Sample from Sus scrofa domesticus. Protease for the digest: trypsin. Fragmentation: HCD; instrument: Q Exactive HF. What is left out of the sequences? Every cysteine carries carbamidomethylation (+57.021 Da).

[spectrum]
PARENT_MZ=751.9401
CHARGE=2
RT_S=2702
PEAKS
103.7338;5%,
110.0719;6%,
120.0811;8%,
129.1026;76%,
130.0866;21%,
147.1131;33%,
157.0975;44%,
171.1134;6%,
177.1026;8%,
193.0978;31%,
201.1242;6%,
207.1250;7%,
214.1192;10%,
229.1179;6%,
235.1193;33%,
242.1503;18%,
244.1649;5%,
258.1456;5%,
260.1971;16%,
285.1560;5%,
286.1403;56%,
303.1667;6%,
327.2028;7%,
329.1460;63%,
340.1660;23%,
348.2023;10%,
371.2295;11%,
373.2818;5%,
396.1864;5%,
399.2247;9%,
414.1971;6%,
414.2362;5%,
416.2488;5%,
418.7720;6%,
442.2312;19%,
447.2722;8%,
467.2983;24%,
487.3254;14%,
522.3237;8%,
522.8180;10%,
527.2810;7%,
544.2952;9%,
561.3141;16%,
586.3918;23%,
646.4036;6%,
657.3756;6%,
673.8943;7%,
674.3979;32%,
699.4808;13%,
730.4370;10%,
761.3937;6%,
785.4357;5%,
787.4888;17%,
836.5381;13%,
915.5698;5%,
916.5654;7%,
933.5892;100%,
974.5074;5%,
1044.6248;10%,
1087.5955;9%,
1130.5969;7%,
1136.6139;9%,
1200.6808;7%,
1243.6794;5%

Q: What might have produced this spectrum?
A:
1. [Carbamyl]-IGDLQPHIVNLLK, 90%

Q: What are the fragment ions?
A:
933.5892	y8
129.1026	a1
329.1460	b3
286.1403	int(GDL)
157.0975	b1
147.1131	y1
235.1193	int(PH)
674.3979	int(PHIVNL)
467.2983	y8++
586.3918	y5
130.0866	y1-NH3
442.2312	b4
242.1503	int(LQ)
260.1971	y2
561.3141	int(PHIVN)
487.3254	y4
699.4808	y6
836.5381	y7
1044.6248	y9-NH3
348.2023	int(PHI)
522.8180	y9-NH3++
214.1192	b2
447.2722	int(PHIV)
327.2028	int(IVN)
916.5654	y8-NH3
1130.5969	b10
673.8943	y12++
207.1250	int(PH-CO)
418.7720	y7++
229.1179	int(DL)
201.1242	int(DL-CO)
110.0719	imm. H
414.1971	int(GDLQ)
414.2362	a4
373.2818	y3
1243.6794	b11

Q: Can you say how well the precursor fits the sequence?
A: The m/z should be 751.9381 in theory, so the error is +2.6 ppm.

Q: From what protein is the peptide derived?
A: Collagen alpha-3(VI) chain (COL6A3, A0A8D0XST9), residues 1001 to 1013; the same sequence is also encoded elsewhere (other genes: 97).